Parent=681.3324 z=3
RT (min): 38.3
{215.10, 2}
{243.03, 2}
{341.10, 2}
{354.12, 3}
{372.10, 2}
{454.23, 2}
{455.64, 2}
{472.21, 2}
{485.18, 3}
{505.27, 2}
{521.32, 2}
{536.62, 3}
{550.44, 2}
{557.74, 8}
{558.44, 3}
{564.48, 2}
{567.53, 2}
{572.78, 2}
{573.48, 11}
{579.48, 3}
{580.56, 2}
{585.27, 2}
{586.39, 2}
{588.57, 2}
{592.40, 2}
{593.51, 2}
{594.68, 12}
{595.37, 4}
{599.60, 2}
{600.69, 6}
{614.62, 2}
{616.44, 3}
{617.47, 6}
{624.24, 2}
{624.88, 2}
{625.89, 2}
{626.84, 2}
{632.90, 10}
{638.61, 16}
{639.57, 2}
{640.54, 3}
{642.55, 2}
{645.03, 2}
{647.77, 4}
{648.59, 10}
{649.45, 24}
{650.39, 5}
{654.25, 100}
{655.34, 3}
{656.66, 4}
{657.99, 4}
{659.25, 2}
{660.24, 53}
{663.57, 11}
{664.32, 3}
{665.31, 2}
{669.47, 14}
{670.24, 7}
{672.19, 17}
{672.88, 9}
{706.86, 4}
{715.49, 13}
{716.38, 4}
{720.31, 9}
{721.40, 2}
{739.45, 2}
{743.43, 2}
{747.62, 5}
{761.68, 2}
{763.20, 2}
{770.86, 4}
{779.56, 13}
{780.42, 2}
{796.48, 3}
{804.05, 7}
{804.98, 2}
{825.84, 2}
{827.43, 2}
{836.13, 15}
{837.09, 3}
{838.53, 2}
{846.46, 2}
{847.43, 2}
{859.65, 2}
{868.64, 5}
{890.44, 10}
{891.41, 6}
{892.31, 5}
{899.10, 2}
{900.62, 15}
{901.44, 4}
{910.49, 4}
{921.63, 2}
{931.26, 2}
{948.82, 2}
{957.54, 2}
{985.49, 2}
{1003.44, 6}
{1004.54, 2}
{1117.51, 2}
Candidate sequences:
1. EIELKDKFENM(ox)GAQM(ox)VK, probability 90%
Mods: oxidation on M11 and oxidation on M15; Chemical formula: C87H144N22O30S2; Explained intensity: 25%; Cleavages seen: 12 of 16; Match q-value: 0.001; Order taken from the database: K7-F8, A13-M15, V16-K17
Fragment annotation: 354.12 is b3-H2O | 372.10 is b3 | 485.18 is b4 | 557.74 is y14³⁺ or b9-H2O²⁺ | 592.40 is y5 | 595.37 is b5-H2O | 638.61 is y16³⁺ | 649.45 is y6 | 650.39 is y6 M+1 | 657.99 is y11²⁺ | 715.49 is y12²⁺ | 779.56 is y13²⁺ | 796.48 is y7 | 836.13 is y14²⁺ | 899.10 is b15²⁺ | 900.62 is y15²⁺ | 910.49 is y8 | 1003.44 is b8 | 1004.54 is b8 M+1

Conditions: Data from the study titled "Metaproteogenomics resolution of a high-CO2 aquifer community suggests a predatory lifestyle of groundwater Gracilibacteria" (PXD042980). Sample conditions: organism: groundwater microbial community; material: filtered groundwater biomass; setting: high-CO2 cold-water geyser groundwater; extract: SDS protein extract, in-gel tryptic digest. Digestion of the proteins employed trypsin. The peptide ions were fragmented by CID; the mass spectrometer was LTQ Orbitrap Elite. Fragment tolerance: 0.5 m/z.